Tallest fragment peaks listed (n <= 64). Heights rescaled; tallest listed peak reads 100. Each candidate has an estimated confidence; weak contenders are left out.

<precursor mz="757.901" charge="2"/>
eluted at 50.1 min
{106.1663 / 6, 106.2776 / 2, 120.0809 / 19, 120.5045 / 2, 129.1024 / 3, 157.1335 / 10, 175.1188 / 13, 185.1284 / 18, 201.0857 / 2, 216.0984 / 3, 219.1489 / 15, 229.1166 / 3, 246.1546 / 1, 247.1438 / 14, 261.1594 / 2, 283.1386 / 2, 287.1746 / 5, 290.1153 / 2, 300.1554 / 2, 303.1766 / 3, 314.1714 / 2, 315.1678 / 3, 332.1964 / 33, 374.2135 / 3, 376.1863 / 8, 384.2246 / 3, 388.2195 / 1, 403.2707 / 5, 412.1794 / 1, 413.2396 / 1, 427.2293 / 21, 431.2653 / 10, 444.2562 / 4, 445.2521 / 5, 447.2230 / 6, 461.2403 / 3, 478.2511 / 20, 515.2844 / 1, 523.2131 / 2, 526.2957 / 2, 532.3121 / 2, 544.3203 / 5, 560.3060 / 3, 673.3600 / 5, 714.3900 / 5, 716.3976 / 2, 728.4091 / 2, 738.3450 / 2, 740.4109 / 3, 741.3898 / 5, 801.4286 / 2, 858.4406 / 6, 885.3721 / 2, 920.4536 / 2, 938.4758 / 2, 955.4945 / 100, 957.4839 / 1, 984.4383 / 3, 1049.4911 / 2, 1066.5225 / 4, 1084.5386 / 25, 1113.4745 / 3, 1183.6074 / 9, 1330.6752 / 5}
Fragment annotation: 175.12 = y1 +R, 246.15 = y2 +A, 303.18 = y3 +G, 374.21 = y4 +A, 445.25 = y5 +A, 544.32 = y6 +V, 673.36 = y7 +E, 801.43 = y8 +Q, 858.44 = y9 +G, 955.49 = y10 +P, 478.25 = y10++, 1084.54 = y11 +E, 1183.61 = y12 +V, 1330.68 = y13 +F, 185.13 = b2 +AI, 332.20 = b3 +F, 431.27 = b4 +V, 560.31 = b5 +E, 938.48 = y10-NH3, 1066.52 = y11-H2O, 157.13 = a2, 403.27 = a4, 532.31 = a5, 219.15 = internal FV-CO, 229.12 = internal VE, 247.14 = internal FV, 261.16 = internal IF, 283.14 = internal PGQ, 300.16 = internal EVA, 376.19 = internal FVE, 412.18 = internal EPGQ, 120.08 = F immonium
Candidate: AIFVEPGQEVAAGAR [confident, 99%]
Formula: C67H107N19O21; Calculated mass: 1513.7889 Da; Cleavages seen: 13 of 14; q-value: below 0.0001; Protein match: 3-methylcrotonoyl-CoA carboxylase, alpha subunit (Pden_3639, A1B862); Location: 581-595; Measured neutral mass: 1513.787 Da

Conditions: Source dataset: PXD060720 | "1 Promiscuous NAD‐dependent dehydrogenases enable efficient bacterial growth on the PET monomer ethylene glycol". The biological source of the sample is Paracoccus denitrificans SD1. Experimental condition: material: cells. Proteins were digested with trypsin. Run on Orbitrap Exploris 480, fragmented with HCD.